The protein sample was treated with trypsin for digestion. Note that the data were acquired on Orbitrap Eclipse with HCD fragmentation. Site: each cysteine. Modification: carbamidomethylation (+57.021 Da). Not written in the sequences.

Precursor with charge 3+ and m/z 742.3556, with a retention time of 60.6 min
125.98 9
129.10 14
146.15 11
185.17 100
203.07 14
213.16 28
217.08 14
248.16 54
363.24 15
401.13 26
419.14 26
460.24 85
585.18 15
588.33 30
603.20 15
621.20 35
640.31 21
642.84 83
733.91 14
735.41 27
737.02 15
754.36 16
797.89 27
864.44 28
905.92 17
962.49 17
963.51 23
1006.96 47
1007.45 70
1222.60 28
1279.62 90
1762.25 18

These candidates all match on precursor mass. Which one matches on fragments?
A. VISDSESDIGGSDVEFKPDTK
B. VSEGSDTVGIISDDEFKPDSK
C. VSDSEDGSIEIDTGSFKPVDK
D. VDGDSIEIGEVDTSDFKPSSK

The answer is A. Match counts for b and y ions: 14 for A, 0 for B, 0 for C and 0 for D.

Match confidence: 0.99
Peak labels: 248.16: y2 | 460.24: y4 | 588.33: y5 | 735.41: y6 | 864.44: y7 | 963.51: y8 | 1222.60: y11 | 1279.62: y12 | 640.31: y12 2+ | 754.36: y14 2+ | 797.89: y15 2+ | 905.92: y17 2+ | 1006.96: y19 2+ | 213.16: b2 | 129.10: y1-H2O | 185.17: a2 | 203.07: SD internal | 217.08: SE internal | 419.14: SDSE internal | 1007.45: y19 2+ isotope